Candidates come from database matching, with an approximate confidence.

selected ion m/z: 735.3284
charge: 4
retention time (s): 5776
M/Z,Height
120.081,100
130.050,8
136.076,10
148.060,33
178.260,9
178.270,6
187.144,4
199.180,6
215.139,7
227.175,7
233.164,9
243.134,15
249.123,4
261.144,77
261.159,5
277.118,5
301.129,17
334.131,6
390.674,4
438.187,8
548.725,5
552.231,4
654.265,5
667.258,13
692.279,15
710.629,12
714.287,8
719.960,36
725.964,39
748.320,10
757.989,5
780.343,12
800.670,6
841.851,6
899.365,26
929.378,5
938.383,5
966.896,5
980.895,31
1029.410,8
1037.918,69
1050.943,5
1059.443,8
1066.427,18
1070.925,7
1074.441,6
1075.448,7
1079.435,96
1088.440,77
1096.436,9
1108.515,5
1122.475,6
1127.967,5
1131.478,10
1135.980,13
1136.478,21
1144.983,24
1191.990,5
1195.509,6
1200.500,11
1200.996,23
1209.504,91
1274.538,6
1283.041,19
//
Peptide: YHHNDISNDSQSHFDYNTLEFIIE, 99%
PTMs: none; Elemental formula: C130H180N34O45; Error: +0.1 ppm; Intensity explained: 74%; Backbone bonds with an ion: 16 of 23; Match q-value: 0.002; Source protein: Condensin complex subunit 3 (YCG1, Q06680); Cleavage: one end was not made by the enzyme
Identified fragments: 120.081 is immonium F | 1209.504 is b20++ | 261.144 is y2+ | 1088.440 is b18++ | 1037.918 is b17++ | 725.964 is b18+++ | 148.060 is y1+ | 980.895 is b16++ | 899.365 is b15++ | 1144.983 is b19++ | 1200.996 is b20-NH3++ | 1136.478 is b19-NH3++ | 1283.041 is b21++ | 301.129 is b2+ | 692.279 is b17+++ | 243.134 is y2-H2O+ | 667.258 is b5+ | 1135.980 is b19-H2O++ | 780.343 is b6+ | 1200.500 is b20-H2O++ | 136.076 is immonium Y | 233.164 is FI-CO internal | 1096.436 is b9+ | 438.187 is b3+ | 130.050 is y1-H2O+ | 1029.410 is b17-NH3++ | 215.139 is TL internal | 227.175 is II internal | 334.131 is b5++ | 199.180 is II-CO internal | 841.851 is b14++ | 277.118 is EF internal | 261.159 is FI internal | 548.725 is b9++ | 654.265 is b16+++ | 552.231 is b4+ | 390.674 is b6++ | 249.123 is EF-CO internal | 187.144 is TL-CO internal

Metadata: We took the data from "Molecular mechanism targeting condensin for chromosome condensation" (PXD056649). The material is from Saccharomyces cerevisiae. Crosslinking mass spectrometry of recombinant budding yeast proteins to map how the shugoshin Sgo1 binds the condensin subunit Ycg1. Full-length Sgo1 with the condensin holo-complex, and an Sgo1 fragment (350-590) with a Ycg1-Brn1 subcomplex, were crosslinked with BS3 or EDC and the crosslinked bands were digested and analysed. Conditions of this sample: material: recombinant full-length Sgo1 with condensin holo-complex; treatment: BS3 crosslinking; extract: gel band, GluC then trypsin digest. The proteins were cleaved with trypsin. The instrument used was Orbitrap Fusion Lumos.